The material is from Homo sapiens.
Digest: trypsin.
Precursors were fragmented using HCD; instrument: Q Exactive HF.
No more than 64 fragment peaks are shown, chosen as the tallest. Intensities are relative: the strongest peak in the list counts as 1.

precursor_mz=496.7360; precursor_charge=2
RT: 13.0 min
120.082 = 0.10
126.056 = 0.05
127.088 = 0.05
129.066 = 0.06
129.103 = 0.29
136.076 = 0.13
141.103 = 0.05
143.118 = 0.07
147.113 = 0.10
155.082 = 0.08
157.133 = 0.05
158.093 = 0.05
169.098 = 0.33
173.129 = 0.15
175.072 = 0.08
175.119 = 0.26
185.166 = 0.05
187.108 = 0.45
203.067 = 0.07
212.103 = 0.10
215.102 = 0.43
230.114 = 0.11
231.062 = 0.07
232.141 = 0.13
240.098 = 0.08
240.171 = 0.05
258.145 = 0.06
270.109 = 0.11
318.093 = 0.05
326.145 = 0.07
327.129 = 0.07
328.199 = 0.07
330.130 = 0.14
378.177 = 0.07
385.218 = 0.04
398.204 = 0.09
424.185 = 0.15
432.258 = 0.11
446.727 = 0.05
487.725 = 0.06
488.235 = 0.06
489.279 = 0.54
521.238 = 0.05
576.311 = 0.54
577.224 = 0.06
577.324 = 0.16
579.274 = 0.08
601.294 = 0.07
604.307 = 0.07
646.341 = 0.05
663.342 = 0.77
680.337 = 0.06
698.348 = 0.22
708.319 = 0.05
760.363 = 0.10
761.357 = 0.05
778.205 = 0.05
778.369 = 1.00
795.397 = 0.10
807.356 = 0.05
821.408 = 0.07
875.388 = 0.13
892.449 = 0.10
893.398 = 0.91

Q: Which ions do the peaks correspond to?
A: 158.09 -> y1-NH3+, 175.07 -> int SS, 175.12 -> y1+, 187.11 -> a2+, 203.07 -> int DS, 215.10 -> b2+, 231.06 -> int DD, 232.14 -> y2+, 258.15 -> int GSI, 318.09 -> int DDS, 328.20 -> y3-NH3+, 330.13 -> b3+, 432.26 -> y4+, 489.28 -> y5+, 576.31 -> y6+, 663.34 -> y7+, 760.36 -> y8-H2O+, 778.37 -> y8+, 875.39 -> y9-H2O+, 893.40 -> y9+

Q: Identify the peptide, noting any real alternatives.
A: VDDSSGSIGR
Posterior probability: 0.99
Alternatives: none
Another precursor seems to contribute: GGGPGPGDPPPSETHK (3+, m/z 496.24): 147.11 -> y1+, 326.15 -> b5+, 385.22 -> y3+, 601.29 -> y5+, 698.35 -> y6+, 795.40 -> y7+, 892.45 -> y8+